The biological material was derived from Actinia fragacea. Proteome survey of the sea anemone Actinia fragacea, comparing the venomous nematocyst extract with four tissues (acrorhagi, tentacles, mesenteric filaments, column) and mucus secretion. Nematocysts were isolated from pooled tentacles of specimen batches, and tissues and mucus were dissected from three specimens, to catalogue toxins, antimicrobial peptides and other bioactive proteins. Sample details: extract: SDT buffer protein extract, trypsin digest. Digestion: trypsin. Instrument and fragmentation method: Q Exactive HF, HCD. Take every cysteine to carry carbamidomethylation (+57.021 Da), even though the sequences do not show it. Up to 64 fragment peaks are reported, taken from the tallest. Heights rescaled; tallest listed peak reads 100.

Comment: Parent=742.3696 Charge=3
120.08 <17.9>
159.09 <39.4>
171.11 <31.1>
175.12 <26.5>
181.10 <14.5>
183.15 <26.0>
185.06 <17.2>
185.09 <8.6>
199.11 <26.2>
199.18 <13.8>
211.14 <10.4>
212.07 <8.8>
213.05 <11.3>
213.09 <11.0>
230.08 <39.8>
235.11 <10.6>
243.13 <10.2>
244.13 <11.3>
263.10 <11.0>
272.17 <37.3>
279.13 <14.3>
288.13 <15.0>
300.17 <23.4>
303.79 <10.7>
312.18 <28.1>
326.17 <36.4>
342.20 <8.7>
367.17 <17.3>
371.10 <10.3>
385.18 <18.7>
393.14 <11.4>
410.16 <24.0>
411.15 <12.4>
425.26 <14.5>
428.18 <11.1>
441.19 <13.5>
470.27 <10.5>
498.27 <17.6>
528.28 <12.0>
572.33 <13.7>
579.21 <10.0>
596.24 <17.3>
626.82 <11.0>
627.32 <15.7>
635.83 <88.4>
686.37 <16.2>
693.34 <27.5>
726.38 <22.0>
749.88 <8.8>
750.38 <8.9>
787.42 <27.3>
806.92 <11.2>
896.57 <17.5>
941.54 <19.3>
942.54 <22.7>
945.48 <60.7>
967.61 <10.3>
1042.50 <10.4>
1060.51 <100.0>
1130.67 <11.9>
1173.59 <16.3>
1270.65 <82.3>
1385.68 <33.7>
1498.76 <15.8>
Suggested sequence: DNPTWIIDPIDGTTNFIHR
Estimated confidence: confident
Modified residues: none | Molecular formula: C100H149N27O31 | Monoisotopic mass: 2224.0913 Da | Backbone bonds with an ion: 14 of 18 | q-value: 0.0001 | Residues whose order the peaks leave open: D1-N2, P3-T4, W5-I6, G12-T13
Assigned peaks: y9 (1060.51), y11^2+ (635.83), y11 (1270.65), y8 (945.48), b2 (230.08), imm. W (159.09), int(WI-CO) (272.17), int(IDP) (326.17), y12 (1385.68), int(PT-CO) (171.11), y2 (312.18), y12^2+ (693.34), y6 (787.42), y1 (175.12), int(PT) (199.11), int(PI-CO) (183.15), b4-H2O (410.16), int(WI) (300.17), int(PTWIID) (726.38), int(PTW) (385.18), imm. F (120.08), int(PTWI) (498.27), int(PTW-H2O) (367.17), b5-H2O (596.24), y10 (1173.59), y5 (686.37), y13 (1498.76), y11-NH3^2+ (627.32), int(TW) (288.13), y3 (425.26), int(PT-H2O) (181.10), y4 (572.33), int(DPID) (441.19), b4-NH3 (411.15), int(WIID) (528.28), b2-NH3 (213.05), b4 (428.18), int(DP) (213.09), y11-H2O^2+ (626.82), y9-H2O (1042.50), int(PI) (211.14), y13^2+ 13C (750.38), b2-H2O (212.07), y13^2+ (749.88), int(IID) (342.20), int(DP-CO) (185.09)